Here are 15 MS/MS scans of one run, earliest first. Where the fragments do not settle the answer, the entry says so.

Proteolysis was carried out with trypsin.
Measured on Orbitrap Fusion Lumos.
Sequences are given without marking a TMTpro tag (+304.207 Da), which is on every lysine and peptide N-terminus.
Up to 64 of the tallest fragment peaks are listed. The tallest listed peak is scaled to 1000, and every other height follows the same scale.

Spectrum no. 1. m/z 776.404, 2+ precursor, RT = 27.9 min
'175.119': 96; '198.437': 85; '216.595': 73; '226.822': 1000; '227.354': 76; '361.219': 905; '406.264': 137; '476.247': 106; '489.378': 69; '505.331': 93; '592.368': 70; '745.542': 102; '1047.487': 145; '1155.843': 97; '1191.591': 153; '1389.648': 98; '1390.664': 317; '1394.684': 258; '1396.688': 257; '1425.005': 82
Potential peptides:
- TVSGQNANN(deam)SVR, probability 0.99
Chemical formula: C56[13C]7H107N19[15N]2O24
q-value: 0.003
Organism: Bdellovibrio bacteriovorus
What each peak is: {"y1": 175.119, "y3": 361.219, "y4": 476.247, "y10": 1047.487, "b1": 406.264, "b2": 505.331, "b3": 592.368, "b9": 1191.591}

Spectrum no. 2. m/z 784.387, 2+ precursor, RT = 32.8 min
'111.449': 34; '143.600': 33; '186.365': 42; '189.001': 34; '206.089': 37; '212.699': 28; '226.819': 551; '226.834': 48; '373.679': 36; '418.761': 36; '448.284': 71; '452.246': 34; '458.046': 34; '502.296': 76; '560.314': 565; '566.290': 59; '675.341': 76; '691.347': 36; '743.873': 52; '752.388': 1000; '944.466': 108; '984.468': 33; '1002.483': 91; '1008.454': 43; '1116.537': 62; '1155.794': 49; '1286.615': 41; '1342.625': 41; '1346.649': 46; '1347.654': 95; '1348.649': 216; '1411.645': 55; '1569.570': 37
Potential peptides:
- M(ox)NPETN(deam)SIANR, probability 0.45
- another sequence or form, probability 0.55
What each peak is: {"y5": 560.314, "y6": 675.341, "y9": 1002.483, "y10": 1116.537, "b1": 452.246, "b2": 566.290, "b6": 1008.454, "y9-H2O": 984.468, "b2-CH4SO": 502.296, "b6-CH4SO": 944.466, "p-CH4SO++": 752.388}

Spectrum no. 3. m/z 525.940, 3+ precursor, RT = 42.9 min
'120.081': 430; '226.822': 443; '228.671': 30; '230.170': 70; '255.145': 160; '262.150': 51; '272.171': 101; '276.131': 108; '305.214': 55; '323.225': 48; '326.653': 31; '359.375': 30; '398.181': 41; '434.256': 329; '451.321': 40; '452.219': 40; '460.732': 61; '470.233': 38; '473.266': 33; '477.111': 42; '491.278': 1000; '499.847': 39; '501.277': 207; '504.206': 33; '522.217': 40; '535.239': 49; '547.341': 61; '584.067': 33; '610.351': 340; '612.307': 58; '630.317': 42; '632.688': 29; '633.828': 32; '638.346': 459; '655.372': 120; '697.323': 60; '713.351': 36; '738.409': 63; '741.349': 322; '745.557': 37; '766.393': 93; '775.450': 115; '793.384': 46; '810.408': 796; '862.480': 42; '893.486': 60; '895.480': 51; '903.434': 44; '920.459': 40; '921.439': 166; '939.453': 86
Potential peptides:
- EGFQPT(-h2o)ETQPR, probability 0.85
- another sequence or form, probability 0.15
Chemical formula: C63[13C]7H107N17[15N]2O22
What each peak is: {"y2": 272.171, "y4": 501.277, "y5": 630.317, "y6": 713.351, "y7": 810.408, "b1": 434.256, "b2": 491.278, "b3": 638.346, "y2-NH3": 255.145, "y5-H2O": 612.307, "y7-NH3": 793.384, "y8-H2O": 920.459, "y8-NH3": 921.439, "y8-H2O++": 460.732, "b2-H2O": 473.266, "a3": 610.351, "imm(F)": 120.081, "intact tag": 305.214}

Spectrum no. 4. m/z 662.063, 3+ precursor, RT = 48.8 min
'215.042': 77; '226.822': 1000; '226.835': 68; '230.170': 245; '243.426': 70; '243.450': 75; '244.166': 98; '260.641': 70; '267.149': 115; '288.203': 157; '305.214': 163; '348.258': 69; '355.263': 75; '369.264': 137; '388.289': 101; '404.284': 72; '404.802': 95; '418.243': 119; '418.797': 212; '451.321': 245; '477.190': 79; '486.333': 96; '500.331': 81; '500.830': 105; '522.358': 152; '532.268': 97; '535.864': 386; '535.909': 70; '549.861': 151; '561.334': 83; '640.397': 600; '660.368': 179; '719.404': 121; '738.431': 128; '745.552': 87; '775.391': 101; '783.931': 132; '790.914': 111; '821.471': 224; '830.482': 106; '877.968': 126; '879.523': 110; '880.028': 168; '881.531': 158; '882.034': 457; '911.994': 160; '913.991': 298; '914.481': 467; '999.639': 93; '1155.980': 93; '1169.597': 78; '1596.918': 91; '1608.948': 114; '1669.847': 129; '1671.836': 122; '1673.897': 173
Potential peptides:
- KVYVM(ox)SEAK selected as M+1, probability 0.85
- another sequence or form, probability 0.15
Chemical formula: C71[13C]21H154N14[15N]6O24S
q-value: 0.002
What each peak is: {"y1": 451.321, "y2": 522.358, "y4": 738.431, "b1++": 369.264, "b2++": 418.797, "b3": 999.639, "b3++": 500.331, "b4++": 549.861, "y5-CH4SO": 821.471, "p-CH4SO+++": 640.397, "intact tag": 305.214, "b3++ iso1": 500.830}

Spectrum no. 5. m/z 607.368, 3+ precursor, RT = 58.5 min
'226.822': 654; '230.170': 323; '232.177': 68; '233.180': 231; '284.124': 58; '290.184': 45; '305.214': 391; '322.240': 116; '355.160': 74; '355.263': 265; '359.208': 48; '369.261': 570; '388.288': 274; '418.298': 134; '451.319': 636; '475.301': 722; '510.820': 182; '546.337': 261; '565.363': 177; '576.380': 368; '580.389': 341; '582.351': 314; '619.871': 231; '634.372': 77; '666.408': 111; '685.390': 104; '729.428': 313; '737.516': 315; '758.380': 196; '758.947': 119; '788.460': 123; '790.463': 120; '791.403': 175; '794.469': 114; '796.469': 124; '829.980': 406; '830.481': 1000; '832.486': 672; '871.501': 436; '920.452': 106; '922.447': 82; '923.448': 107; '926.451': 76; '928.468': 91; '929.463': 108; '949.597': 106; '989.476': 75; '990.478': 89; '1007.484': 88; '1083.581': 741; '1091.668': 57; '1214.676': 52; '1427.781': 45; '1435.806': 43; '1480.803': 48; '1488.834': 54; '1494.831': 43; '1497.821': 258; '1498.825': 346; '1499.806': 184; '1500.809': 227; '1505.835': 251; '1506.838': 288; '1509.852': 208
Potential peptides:
- KPN(deam)AAFMK, probability 0.98
Chemical formula: C65[13C]21H141N13[15N]6O20S
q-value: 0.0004
Organism: Bdellovibrio bacteriovorus
What each peak is: {"y1": 451.319, "y3": 729.428, "y5": 871.501, "y7": 1083.581, "b1": 737.516, "b1++": 369.261, "b3": 949.597, "b3++": 475.301, "b4++": 510.820, "b5": 1091.668, "b5++": 546.337, "b6++": 619.871, "b7++": 685.390, "int PN(deam)A": 284.124, "int PN(deam)AA": 355.160, "intact tag": 305.214}

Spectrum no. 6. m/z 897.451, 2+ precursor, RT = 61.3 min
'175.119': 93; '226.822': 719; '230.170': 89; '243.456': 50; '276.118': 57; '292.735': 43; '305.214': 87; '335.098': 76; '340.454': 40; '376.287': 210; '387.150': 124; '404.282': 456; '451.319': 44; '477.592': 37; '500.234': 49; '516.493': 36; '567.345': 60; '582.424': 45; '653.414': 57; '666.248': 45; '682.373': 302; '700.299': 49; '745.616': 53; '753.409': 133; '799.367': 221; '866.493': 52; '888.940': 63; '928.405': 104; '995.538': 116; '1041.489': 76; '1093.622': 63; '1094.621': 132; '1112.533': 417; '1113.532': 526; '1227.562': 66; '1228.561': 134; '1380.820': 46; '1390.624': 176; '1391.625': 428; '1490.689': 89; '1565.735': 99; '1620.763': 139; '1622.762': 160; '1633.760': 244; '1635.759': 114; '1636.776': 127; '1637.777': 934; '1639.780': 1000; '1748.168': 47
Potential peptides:
- VYDALEVQN(-nh3)GNER, probability 0.30
- VYDALEVQNGN(-nh3)ER, probability 0.30
- VYDALEVQ(-nh3)NGNER, probability 0.15
- another sequence or form, probability 0.25
These differ only in where the modification sits.
What each peak is, assuming the first: {"y1": 175.119, "y6": 700.299, "y7": 799.367, "y8": 928.405, "y9": 1041.489, "y10": 1112.533, "y11": 1227.562, "y12": 1390.624, "b1": 404.282, "b2": 567.345, "b3": 682.373, "b4": 753.409, "b5": 866.493, "b6": 995.538, "a1": 376.287, "p-NH3++": 888.940, "intact tag": 305.214, "y10 iso1": 1113.532}

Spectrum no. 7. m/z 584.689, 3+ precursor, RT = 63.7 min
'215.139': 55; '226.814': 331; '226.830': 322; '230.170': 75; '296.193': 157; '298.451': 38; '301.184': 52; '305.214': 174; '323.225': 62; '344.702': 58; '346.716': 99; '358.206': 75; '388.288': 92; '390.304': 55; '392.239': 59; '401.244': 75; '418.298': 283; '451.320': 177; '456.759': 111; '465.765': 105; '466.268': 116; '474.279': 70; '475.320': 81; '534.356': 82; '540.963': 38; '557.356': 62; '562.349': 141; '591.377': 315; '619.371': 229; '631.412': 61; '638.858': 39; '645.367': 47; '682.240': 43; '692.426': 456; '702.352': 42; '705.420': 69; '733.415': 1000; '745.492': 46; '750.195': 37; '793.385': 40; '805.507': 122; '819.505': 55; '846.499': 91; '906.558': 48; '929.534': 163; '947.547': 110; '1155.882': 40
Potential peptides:
- LGSGNITITGT(-h2o)K, probability 0.90
Chemical formula: C65[13C]14H136N16[15N]4O23
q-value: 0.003
Organism: Bdellovibrio bacteriovorus
What each peak is: {"y1": 451.320, "y2": 534.356, "y3": 591.377, "y3++": 296.193, "y4": 692.426, "y4++": 346.716, "y5": 805.507, "y6": 906.558, "b1": 418.298, "b2": 475.320, "b3": 562.349, "b4": 619.371, "b5": 733.415, "b6": 846.499, "b7": 947.547, "b7-H2O": 929.534, "a1": 390.304, "a5": 705.420, "int IT": 215.139, "intact tag": 305.214}

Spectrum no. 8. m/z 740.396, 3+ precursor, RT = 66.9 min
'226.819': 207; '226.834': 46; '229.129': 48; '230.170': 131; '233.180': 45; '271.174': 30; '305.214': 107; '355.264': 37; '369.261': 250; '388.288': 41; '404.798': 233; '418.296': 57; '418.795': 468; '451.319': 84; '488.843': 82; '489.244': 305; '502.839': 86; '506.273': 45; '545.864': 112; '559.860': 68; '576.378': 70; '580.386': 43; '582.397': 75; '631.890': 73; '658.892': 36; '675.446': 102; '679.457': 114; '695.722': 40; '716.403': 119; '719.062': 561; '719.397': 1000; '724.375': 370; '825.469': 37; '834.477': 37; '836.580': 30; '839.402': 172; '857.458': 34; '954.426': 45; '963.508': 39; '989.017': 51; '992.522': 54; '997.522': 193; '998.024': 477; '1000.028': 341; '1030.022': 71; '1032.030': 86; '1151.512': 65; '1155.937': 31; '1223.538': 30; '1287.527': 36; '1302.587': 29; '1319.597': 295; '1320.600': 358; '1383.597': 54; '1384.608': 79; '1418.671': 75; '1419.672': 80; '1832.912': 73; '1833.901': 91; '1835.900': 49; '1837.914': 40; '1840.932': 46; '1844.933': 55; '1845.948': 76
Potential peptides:
- KVPANM(ox)DDFAW(diox)LR, probability 0.90
Chemical formula: C87[13C]14H157N21[15N]4O28S
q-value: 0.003
Organism: Bdellovibrio bacteriovorus
What each peak is: {"y3": 506.273, "y5": 724.375, "y6": 839.402, "y7": 954.426, "y11": 1383.597, "b1++": 369.261, "b2": 836.580, "b2++": 418.795, "b4++": 502.839, "b5++": 559.860, "b10++": 857.458, "y2-NH3": 271.174, "y3-NH3": 489.244, "y9-CH4SO": 1151.512, "y11-CH4SO": 1319.597, "y12-CH4SO": 1418.671, "p-CH4SO+++": 719.062, "intact tag": 305.214, "p-CH4SO+++ iso1": 719.397, "y11-CH4SO iso1": 1320.600, "y11 iso1": 1384.608, "y12-CH4SO iso1": 1419.672}

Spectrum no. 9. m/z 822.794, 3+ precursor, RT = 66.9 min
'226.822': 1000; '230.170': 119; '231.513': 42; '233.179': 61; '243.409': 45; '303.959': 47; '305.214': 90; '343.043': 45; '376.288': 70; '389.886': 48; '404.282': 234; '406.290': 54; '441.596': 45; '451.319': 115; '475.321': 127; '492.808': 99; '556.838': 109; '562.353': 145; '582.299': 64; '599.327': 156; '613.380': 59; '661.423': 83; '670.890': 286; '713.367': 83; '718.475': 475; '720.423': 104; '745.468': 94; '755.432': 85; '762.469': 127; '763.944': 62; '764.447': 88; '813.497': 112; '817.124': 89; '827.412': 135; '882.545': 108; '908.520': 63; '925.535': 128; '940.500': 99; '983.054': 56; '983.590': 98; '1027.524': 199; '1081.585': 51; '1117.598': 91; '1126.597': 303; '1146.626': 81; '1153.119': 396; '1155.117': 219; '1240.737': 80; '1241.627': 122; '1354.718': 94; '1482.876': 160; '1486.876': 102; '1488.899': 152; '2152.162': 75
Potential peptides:
- GKW(kyn)QLDVSINNPAANAR, probability 0.85
- another sequence or form, probability 0.15
Chemical formula: C95[13C]14H178N28[15N]4O32
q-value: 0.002
Organism: Bdellovibrio bacteriovorus
What each peak is: {"y6": 599.327, "y7": 713.367, "y8": 827.412, "y9": 940.500, "y10": 1027.524, "y11": 1126.597, "y12": 1241.627, "y13": 1354.718, "b3++": 492.808, "b4++": 556.838, "b5++": 613.380, "b6++": 670.890, "b7++": 720.423, "b8++": 763.944, "b12++": 983.054, "b16++": 1146.626, "y6-NH3": 582.299, "b8-NH3++": 755.432, "b11-H2O++": 925.535, "p-NH3+++": 817.124, "intact tag": 305.214, "b8++ iso1": 764.447}

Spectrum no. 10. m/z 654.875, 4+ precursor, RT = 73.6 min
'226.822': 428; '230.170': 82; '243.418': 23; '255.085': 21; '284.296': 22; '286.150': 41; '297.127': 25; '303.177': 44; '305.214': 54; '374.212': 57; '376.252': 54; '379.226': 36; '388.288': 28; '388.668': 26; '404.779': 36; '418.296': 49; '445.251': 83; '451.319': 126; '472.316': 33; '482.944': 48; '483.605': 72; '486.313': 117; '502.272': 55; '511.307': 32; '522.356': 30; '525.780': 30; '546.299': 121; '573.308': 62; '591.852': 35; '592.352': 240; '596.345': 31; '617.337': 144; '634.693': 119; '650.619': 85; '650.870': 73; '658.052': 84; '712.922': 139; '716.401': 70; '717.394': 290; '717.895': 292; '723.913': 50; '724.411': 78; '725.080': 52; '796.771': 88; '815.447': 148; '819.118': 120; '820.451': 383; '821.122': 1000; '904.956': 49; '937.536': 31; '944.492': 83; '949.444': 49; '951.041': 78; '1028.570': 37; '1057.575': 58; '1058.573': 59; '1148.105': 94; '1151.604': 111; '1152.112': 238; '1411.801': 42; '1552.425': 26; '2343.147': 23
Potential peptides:
- AKYPDLQIIGGNVATAAGAR, carrying a sodium ion in place of a proton (+21.982 Da) at an undetermined site, probability 0.90
What each peak is: {"y3": 303.177, "y4": 374.212, "y5": 445.251, "y6": 546.299, "y7": 617.337, "y8": 716.401, "y11": 944.492, "y12": 1057.575, "y15": 1411.801, "b1": 376.252, "b2++": 404.779, "b3++": 486.313, "b7++": 723.913, "b12++": 951.041, "y3-NH3": 286.150, "p-NH3++++": 650.619, "intact tag": 305.214, "p-NH3++++ iso1": 650.870, "b7++ iso1": 724.411, "y12 iso1": 1058.573}

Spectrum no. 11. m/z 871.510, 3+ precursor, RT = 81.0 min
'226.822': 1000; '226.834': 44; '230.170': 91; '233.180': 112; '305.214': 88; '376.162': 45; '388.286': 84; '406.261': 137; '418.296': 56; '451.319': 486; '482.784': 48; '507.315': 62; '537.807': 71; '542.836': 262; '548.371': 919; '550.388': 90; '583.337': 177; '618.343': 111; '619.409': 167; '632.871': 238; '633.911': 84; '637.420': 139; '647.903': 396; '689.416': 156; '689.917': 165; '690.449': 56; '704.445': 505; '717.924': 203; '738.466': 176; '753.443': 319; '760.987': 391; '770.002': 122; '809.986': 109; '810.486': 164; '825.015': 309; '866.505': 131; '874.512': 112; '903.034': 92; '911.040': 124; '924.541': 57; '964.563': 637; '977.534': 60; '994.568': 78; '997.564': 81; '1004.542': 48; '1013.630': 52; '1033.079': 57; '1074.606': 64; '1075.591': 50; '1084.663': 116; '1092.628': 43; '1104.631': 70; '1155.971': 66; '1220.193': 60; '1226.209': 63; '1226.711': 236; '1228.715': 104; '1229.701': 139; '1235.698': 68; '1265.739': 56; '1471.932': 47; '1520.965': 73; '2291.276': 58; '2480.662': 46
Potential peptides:
- TPDKDVIGAIQGW(kyn)APK, probability 0.90
Chemical formula: C100[13C]21H197N23[15N]6O33
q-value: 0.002
Organism: Bdellovibrio bacteriovorus
What each peak is: {"y1": 451.319, "y2": 548.371, "y3": 619.409, "y5": 866.505, "y6": 994.568, "y9": 1235.698, "b1": 406.261, "b3": 618.343, "b5++": 583.337, "b6++": 632.871, "b7++": 689.416, "b8++": 717.924, "b9++": 753.443, "b10++": 809.986, "b13++": 997.564, "b14++": 1033.079, "y6-NH3": 977.534, "int QGW(kyn)": 376.162, "intact tag": 305.214, "b7++ iso1": 689.917, "b10++ iso1": 810.486}

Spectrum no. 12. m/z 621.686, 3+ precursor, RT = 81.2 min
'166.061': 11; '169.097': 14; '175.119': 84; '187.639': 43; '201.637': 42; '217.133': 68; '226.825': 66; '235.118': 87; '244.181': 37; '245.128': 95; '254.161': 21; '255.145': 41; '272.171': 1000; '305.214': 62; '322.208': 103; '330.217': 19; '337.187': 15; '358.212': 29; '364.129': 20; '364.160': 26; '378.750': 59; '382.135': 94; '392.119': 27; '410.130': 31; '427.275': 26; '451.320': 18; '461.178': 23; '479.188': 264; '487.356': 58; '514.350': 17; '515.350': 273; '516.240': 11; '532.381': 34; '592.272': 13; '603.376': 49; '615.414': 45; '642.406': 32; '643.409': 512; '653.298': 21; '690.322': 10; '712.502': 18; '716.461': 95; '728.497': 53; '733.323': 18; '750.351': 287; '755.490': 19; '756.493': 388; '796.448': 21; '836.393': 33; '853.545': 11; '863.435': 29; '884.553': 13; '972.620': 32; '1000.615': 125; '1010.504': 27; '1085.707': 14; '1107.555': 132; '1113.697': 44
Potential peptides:
- PIQLPFIPHEDPR, probability 0.99
Chemical formula: C81[13C]7H136N20[15N]2O22
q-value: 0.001
What each peak is: {"y1": 175.119, "y2": 272.171, "y4": 516.240, "y5": 653.298, "y6": 750.351, "y7": 863.435, "y8": 1010.504, "y9": 1107.555, "b2": 515.350, "b3": 643.409, "b4": 756.493, "b5": 853.545, "b6": 1000.615, "b7": 1113.697, "b11++": 796.448, "y2-H2O": 254.161, "y2-NH3": 255.145, "y6-NH3": 733.323, "a2": 487.356, "a3": 615.414, "a4": 728.497, "a6": 972.620, "a7": 1085.707, "int PF-CO": 217.133, "int PH": 235.118, "int PF": 245.128, "int LPF": 358.212, "int PHE": 364.160, "int HED": 382.135, "int PHED": 479.188, "intact tag": 305.214}

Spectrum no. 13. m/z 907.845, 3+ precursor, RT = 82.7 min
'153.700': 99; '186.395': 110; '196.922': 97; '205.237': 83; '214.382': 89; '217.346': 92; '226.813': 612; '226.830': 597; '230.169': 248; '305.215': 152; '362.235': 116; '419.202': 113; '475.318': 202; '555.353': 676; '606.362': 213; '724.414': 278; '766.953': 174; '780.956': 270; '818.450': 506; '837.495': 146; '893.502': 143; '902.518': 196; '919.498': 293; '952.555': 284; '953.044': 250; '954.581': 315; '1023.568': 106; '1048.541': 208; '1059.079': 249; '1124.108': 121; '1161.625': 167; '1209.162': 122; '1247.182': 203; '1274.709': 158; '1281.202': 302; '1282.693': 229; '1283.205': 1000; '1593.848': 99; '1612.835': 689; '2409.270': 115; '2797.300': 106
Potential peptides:
- GLMAKPD(-h2o)GSIIETPITANFR, probability 0.25
- GLMAKPDGS(-h2o)IIETPITANFR, probability 0.15
- another sequence or form, probability 0.60
These differ only in where the modification sits.
What each peak is, assuming the first: {"y7": 818.450, "y8": 919.498, "y9": 1048.541, "y10": 1161.625, "y11": 1274.709, "y15": 1612.835, "y18++": 1124.108, "b1": 362.235, "b2": 475.318, "b3": 606.362, "b5++": 555.353, "b9++": 724.414, "b10++": 780.956, "b11++": 837.495, "y3-NH3": 419.202, "b12-NH3++": 893.502, "intact tag": 305.215}

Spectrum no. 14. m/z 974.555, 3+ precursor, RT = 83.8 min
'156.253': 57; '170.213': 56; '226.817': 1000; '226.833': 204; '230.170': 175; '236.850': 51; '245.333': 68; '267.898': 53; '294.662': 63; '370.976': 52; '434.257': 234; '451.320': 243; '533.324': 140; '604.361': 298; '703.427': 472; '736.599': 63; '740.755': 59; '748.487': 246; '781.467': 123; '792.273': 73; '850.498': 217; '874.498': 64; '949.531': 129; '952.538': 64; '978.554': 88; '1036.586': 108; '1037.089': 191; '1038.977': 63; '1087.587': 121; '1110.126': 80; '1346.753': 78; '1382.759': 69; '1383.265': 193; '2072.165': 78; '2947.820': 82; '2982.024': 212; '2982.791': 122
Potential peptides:
- EVAVFPAGVADKYW(diox)PTVK, probability 0.90
Chemical formula: C119[13C]21H216N24[15N]6O36
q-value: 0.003
What each peak is: {"y1": 451.320, "y4": 748.487, "y7++": 781.467, "y9++": 874.498, "y11++": 952.538, "y13": 2072.165, "y13++": 1036.586, "y14++": 1110.126, "b1": 434.257, "b2": 533.324, "b3": 604.361, "b4": 703.427, "b5": 850.498, "b13++": 978.554, "b14++": 1087.587, "y5-NH3": 949.531, "y13++ iso1": 1037.089}

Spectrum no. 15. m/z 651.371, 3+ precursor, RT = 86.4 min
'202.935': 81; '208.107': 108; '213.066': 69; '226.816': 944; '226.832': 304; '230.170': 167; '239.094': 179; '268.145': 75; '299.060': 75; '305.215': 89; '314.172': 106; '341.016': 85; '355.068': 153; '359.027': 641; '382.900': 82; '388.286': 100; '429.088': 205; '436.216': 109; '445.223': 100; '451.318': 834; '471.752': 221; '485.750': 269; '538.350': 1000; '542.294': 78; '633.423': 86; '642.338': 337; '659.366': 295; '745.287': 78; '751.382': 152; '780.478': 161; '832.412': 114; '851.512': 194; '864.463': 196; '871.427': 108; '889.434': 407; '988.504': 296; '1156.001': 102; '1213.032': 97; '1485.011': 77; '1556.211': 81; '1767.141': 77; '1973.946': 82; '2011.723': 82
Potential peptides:
- SSYW(kyn)GVLAELSK, probability 0.90
Chemical formula: C77[13C]14H144N16[15N]4O26
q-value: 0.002
Organism: Bdellovibrio bacteriovorus
What each peak is: {"y1": 451.318, "y2": 538.350, "y4": 780.478, "y5": 851.512, "b3": 642.338, "b4": 832.412, "b5": 889.434, "b6": 988.504, "y3-H2O": 633.423, "b5-H2O": 871.427, "int LAE": 314.172, "intact tag": 305.215}